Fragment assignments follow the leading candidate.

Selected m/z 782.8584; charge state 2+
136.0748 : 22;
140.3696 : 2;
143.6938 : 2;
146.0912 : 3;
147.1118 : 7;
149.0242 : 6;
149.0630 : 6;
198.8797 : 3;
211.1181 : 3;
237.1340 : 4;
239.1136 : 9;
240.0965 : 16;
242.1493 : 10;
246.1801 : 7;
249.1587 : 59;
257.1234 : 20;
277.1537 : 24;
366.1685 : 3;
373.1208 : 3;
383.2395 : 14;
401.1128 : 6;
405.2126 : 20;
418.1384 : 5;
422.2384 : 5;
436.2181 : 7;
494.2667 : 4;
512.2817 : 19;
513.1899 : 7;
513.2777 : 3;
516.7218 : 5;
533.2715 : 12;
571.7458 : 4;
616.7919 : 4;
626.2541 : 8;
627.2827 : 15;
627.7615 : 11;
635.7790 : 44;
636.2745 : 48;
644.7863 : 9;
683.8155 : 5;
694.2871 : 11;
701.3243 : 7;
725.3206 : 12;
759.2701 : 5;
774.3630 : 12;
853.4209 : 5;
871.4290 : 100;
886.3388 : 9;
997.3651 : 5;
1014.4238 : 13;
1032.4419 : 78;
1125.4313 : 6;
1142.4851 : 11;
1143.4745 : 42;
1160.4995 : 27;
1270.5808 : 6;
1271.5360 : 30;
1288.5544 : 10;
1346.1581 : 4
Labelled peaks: 136.0748 [immonium Y] | 147.1118 [y1] | 237.1340 [internal HV] | 242.1493 [internal LQ] | 246.1801 [y2] | 249.1587 [a2] | 257.1234 [internal QQ] | 277.1537 [b2] | 383.2395 [y3] | 405.2126 [b3] | 418.1384 [internal QQC(cm)] | 436.2181 [y7²⁺] | 494.2667 [y4-H2O] | 512.2817 [y4] | 516.7218 [y8²⁺] | 533.2715 [b4] | 571.7458 [y9-H2O²⁺] | 626.2541 [internal PFDEH] | 635.7790 [y10-H2O²⁺] | 636.2745 [y10-NH3²⁺] | 644.7863 [y10²⁺] | 694.2871 [b5] | 701.3243 [y11²⁺] | 725.3206 [internal PFDEHV] | 853.4209 [y7-H2O] | 871.4290 [y7] | 1014.4238 [y8-H2O] | 1032.4419 [y8] | 1142.4851 [y9-H2O] | 1143.4745 [y9-NH3] | 1160.4995 [y9] | 1271.5360 [y10-NH3] | 1288.5544 [y10]
Best candidate: YLQQC(cm)PFDEHVK
Assignment confidence: 99%
Mods: carboxymethylation on C5; Cleavages seen: 9 of 11; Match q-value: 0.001; From protein: Albumin (ALB, P02769); Measured neutral mass: 1563.702 Da; Order not fixed by the main ion series: P6-D8

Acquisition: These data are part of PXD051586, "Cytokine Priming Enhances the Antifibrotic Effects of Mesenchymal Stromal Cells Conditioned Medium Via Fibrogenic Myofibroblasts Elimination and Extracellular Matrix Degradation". Material from Homo sapiens was analysed. Sample conditions: strain: adipose-derived mesenchymal stromal cells; material: conditioned medium; treatment: none (resting); extract: proteins retained on 3 kDa filter. The digest was prepared with trypsin. Tandem mass spectra were obtained on Orbitrap Fusion.